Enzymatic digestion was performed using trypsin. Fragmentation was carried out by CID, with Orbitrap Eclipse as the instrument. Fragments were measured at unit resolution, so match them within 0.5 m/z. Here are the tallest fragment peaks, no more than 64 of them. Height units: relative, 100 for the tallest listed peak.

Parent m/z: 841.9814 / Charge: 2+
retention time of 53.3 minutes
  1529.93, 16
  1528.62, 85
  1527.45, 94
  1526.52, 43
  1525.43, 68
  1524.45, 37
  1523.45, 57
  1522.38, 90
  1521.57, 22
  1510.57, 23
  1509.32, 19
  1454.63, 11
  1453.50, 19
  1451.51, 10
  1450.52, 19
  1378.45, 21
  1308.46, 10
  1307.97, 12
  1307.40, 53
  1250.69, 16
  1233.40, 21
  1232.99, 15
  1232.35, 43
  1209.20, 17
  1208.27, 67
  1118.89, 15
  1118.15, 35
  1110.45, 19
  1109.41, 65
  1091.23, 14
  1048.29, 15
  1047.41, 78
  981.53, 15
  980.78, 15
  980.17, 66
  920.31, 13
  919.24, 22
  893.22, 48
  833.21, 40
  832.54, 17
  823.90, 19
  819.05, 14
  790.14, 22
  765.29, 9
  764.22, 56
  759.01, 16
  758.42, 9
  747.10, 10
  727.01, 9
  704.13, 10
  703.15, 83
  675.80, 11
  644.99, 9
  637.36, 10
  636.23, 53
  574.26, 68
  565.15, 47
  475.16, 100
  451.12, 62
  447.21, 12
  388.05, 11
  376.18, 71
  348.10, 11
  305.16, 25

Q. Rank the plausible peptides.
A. [TMTpro]-AVVESEQANK[TMTpro] (very high, 99%)

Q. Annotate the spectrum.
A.
ion	m/z
y1	451.12
y2	565.15
y3	636.23
y4	764.22
y5	893.22
y6	980.17
y7	1109.41
y8	1208.27
y9	1307.40
b1	376.18
b2	475.16
b3	574.26
b4	703.15
b5	790.14
b6	919.24
b7	1047.41
b8	1118.15
b9	1232.35
a1	348.10
a2 or y5^2+	447.21
y3 M+1	637.36
b4 M+1	704.13
y4 M+1	765.29
b6 M+1	920.31
b7 M+1	1048.29
y7 M+1	1110.45
y8 M+1	1209.20